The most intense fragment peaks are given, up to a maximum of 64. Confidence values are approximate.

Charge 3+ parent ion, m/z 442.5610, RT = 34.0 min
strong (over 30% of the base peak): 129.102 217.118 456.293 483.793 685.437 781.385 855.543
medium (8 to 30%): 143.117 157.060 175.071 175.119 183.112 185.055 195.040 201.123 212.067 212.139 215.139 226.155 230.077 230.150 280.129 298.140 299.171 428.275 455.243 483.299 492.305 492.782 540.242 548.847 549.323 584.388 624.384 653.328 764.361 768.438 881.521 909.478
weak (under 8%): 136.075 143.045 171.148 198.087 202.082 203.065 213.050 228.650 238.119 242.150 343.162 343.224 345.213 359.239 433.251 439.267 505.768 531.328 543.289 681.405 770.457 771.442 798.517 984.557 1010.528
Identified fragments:
* 781.385 = y6
* 540.242 = y4
* 298.140 = b3-H2O
* 653.328 = y5
* 185.055 = b2-H2O
* 455.243 = y7++
* 175.071 = a2
* 764.361 = y6-NH3
* 909.478 = y7
* 203.065 = b2
* 1010.528 = y8
* 136.075 = Imm-Y
* 505.768 = y8++
Candidate: SDLTKQISRDY
Reliability: very high
Modifications: none; Precursor error: -0.8 ppm; Bond coverage: 6 of 10; From protein: Thioredoxin-dependent peroxide reductase, mitochondrial (PRDX3, P30048); Organism: Homo sapiens; Stretches of unproven order: S1-D2, S8-Y11

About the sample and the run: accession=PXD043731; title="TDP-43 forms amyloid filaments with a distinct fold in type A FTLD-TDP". The sample material stems from Homo sapiens. Proteolysis was carried out with chymotrypsin. For these measurements the instrument was Orbitrap Eclipse and fragmentation was done by HCD.